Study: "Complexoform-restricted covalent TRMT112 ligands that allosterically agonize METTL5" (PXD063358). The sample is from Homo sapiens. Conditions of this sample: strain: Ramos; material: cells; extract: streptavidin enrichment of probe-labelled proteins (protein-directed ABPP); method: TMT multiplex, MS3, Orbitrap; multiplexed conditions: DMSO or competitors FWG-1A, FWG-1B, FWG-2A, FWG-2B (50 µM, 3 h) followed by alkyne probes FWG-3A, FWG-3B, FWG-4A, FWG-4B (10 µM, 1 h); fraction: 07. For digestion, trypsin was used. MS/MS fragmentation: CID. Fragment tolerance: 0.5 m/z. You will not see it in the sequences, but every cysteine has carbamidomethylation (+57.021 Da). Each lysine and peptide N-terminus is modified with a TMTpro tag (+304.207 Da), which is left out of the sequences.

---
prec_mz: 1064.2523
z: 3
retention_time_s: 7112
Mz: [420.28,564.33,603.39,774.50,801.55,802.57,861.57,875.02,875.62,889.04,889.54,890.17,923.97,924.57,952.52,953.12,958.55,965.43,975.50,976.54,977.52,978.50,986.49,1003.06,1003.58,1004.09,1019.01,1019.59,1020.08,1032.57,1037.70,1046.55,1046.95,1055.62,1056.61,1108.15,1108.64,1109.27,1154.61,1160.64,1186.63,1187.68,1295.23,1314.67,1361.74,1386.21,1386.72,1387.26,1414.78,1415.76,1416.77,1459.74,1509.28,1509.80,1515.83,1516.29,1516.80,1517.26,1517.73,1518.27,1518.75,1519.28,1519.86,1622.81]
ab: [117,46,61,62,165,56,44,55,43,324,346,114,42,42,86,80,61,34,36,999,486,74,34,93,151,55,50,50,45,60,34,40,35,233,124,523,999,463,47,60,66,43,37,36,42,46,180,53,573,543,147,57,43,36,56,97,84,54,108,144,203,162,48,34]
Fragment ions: 420.28 b1 | 564.33 b3 | 603.39 y5 | 774.50 b5 | 861.57 b6 | 889.04 b12 2+ | 923.97 y13 2+ | 952.52 y14 2+ | 976.54 b7 | 977.52 b7 isotope | 1003.06 y15 2+ | 1019.01 b14 2+ | 1037.70 y9-H2O | 1055.62 y9 | 1056.61 y9 isotope | 1108.15 y17 2+ | 1154.61 y10 | 1186.63 b9 | 1187.68 b9 isotope | 1386.72 y23 2+ | 1414.78 y12 | 1415.76 y12 isotope
Match: DSGPLSDPITGKPYVPLLEAEEVR, almost certain
Molecular formula: C131[13C]14H234N30[15N]4O45 | Theoretical neutral mass: 3189.7418 Da | Precursor mass error: -2.1 ppm | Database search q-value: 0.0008 | Source protein: ATP-dependent RNA helicase DHX30 (DHX30, Q7L2E3) | Species: Homo sapiens | Neutral mass: 3189.735 Da | Stretches of unproven order: S2-G3, P4-L5, P8-I9, P13-Y14, P16-E19, A20-R24